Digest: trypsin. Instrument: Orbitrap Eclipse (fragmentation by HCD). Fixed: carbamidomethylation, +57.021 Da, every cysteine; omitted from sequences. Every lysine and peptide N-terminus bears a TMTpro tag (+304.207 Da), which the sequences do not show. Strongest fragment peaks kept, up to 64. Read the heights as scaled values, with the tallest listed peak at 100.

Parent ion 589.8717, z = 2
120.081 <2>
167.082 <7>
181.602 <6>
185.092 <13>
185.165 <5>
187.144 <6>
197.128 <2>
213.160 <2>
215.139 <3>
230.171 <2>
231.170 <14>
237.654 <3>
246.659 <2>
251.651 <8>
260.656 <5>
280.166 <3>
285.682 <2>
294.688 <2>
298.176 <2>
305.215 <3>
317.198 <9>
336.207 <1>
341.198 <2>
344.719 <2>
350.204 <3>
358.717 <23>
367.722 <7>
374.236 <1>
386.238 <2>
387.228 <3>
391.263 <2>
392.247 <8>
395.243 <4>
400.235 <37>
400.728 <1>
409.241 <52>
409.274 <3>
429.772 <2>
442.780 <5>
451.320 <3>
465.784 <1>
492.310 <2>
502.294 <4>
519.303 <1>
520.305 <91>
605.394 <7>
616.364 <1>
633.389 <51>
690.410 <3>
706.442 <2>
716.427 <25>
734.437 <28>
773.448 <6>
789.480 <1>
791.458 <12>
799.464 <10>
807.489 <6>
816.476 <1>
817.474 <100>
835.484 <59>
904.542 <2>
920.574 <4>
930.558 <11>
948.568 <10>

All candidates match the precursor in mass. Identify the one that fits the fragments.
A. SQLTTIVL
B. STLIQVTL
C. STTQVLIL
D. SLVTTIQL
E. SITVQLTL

SQLTTIVL, listed as A. Matched b and y ions: 7 for A, 1 for B, 1 for C, 1 for D and 1 for E.

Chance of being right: 0.99
Ion assignments: int LT-CO = 187.144, int LT-H2O = 197.128, y2-H2O+ = 213.160, int LT = 215.139, y2+ = 231.170, tag ion = 305.215, b1+ = 392.247, a2+ = 492.310, b2-H2O+ = 502.294, b2+ = 520.305, a3+ = 605.394, b3-NH3+ = 616.364, b3+ = 633.389, a4+ = 706.442, b4-H2O+ = 716.427, b4+ = 734.437, a5+ = 807.489, b5-H2O+ = 817.474, b5+ = 835.484, a6+ = 920.574, b6-H2O+ = 930.558, b6+ = 948.568